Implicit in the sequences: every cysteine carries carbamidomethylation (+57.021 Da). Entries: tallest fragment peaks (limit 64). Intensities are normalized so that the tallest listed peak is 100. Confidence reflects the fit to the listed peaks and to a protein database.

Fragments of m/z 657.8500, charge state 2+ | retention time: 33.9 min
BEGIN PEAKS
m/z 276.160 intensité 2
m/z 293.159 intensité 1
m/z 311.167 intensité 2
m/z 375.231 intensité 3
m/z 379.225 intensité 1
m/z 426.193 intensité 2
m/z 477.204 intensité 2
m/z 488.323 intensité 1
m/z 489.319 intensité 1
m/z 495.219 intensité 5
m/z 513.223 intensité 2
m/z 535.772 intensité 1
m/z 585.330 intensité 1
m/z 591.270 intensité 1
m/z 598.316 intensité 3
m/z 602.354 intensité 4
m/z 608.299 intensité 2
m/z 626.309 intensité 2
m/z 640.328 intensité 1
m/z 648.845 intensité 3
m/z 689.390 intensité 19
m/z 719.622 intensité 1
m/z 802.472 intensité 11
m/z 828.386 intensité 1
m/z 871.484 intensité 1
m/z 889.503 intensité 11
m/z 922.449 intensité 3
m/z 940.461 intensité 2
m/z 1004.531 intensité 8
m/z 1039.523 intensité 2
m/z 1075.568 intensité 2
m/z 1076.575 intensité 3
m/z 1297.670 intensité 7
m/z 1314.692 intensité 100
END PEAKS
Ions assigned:
ion	m/z
y2	276.160
b3-H2O	293.159
b3	311.167
y3	375.231
b4	426.193
y4	488.323
b5-H2O	495.219
b5	513.223
y5-NH3	585.330
a6	598.316
y5	602.354
b6-H2O	608.299
b6	626.309
precursor-H2O^2+	648.845
y6	689.390
y7	802.472
y8-H2O	871.484
y8	889.503
b9-H2O	922.449
b9	940.461
y9	1004.531
b10	1039.523
y10	1075.568
y10 isotope	1076.575
precursor	1314.692
Proposed peptides:
1. [-17.0265]-QKADSLSNLVTR (99%)
Modifications: cyclisation to pyroglutamate on the N-terminus
Formula: C55H95N17O20
Monoisotopic mass: 1313.6939 Da
Mass error: -6.4 ppm
Matched intensity: 92%
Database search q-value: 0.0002
Protein: Laminin subunit gamma-2 (Lamc2, Q61092)
Taxon: Mus musculus
Observed mass: 1313.685 Da
Residues the ladder does not order: Q1-K2, T11-R12

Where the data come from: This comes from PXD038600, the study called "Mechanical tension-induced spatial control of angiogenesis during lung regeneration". Species: Mus musculus. Sample conditions: strain: C57BL/6; material: lung; extract: extracellular matrix. Protein cleavage by trypsin. Acquisition instrument: Q Exactive HF.